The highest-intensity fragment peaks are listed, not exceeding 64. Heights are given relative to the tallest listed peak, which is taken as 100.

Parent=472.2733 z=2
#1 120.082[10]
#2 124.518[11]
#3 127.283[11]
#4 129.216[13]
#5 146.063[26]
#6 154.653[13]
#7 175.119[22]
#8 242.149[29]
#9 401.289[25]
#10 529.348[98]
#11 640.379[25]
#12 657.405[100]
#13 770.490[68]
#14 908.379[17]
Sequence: [Acetyl]-MLQQILR
Certainty: very strong, 99%
Chemical formula: C41H74N12O11S | Monoisotopic mass: 942.5321 Da | Precursor mass error: -0.0 ppm | Matched intensity: 84% | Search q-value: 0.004 | Order not fixed by the main ion series: none
Ion assignments: y1 (175.119) | y3 (401.289) | y4 (529.348) | y5 (657.405) | y6 (770.490) | y5-NH3 (640.379) | a1 (146.063) | internal LQ (242.149)

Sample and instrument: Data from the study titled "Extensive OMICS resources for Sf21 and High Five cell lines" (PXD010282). The study's record names Spodoptera frugiperda and Trichoplusia ni. Experimental condition: strain: High Five; material: cells; extract: tryptic peptides, high pH reversed-phase prefractionated; method: MaxQuant Andromeda peak list, HCD FTMS. Protein cleavage by trypsin. The software merged each recognised isotope cluster into one peak at charge 1.